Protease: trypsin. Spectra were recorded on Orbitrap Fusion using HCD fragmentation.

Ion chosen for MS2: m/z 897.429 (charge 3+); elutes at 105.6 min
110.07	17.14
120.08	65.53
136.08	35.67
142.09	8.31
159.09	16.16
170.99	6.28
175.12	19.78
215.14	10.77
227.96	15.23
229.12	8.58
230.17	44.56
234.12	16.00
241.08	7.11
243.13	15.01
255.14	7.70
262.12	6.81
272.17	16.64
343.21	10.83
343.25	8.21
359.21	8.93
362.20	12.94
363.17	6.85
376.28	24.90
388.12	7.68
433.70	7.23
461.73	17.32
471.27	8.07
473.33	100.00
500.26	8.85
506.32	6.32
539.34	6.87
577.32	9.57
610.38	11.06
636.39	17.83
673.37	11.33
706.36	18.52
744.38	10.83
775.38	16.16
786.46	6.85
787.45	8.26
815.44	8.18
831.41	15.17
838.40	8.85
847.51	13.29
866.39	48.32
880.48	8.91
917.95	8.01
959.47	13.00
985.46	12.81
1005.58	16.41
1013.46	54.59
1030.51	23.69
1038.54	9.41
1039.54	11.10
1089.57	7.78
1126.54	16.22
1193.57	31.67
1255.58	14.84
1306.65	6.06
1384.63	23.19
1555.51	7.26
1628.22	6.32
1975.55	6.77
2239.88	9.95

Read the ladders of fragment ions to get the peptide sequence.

Given a precursor m/z of 897.429 and a charge of 3+, the neutral mass equals 2689.265 Da.

y fragments, read from the C-terminus, starting with one water and one proton (19.018):
y1 175.12: +156.10 = R
y2 272.17: +97.05 = P
y3 343.21: +71.04 = A
y4 471.27: +128.06 = Q
y6 744.38: +273.11 = possibly C(+57.02) + L/I, or S + W
y7 831.41: +87.03 = S
y8 959.47: +128.06 = Q
y9 1030.51: +71.04 = A
y10 1193.57: +163.06 = Y
y11 1306.65: +113.08 = L/I
Taking the last y ion from MH+ leaves 1383.62 = unidentified residues

b ions: N-terminus first, starting mass one proton (1.007):
b1 359.21: +358.20 = E with the terminal +229.16
b3 577.32: +218.11 = possibly A + F
b4 706.36: +129.04 = E
b5 866.39: +160.03 = C(+57.02)
b6 1013.46: +147.07 = F
b7 1126.54: +113.08 = L/I
b8 1255.58: +129.04 = E
b9 1384.63: +129.05 = E

What the steps support is (tmt)-E<218.11>EC(cam)FLEELYAQS<273.11>QAPR; they leave the rest open. Any L could be I.

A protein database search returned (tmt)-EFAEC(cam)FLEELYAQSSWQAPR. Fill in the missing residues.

FA weighs 218.106, for the gap of 218.11.
SW weighs 273.111, for the gap of 273.11.
Its calculated mass is 2689.269 Da, and the precursor gives 2689.265.

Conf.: 0.99
Marked peaks: 120.08: imm(F), 136.08: imm(Y), 159.09: imm(W), 175.12: y1, 215.14: int LE-CO, 230.17: cleaved tag, 243.13: int LE, 255.14: y2-NH3, 272.17: y2, 343.21: y3, 359.21: b1, 363.17: int YAQ, 471.27: y4, 577.32: b3, 706.36: b4, 744.38: y6, 831.41: y7, 838.40: a5, 866.39: b5, 959.47: y8, 985.46: a6, 1013.46: b6, 1030.51: y9, 1126.54: b7, 1193.57: y10, 1255.58: b8, 1306.65: y11, 1384.63: b9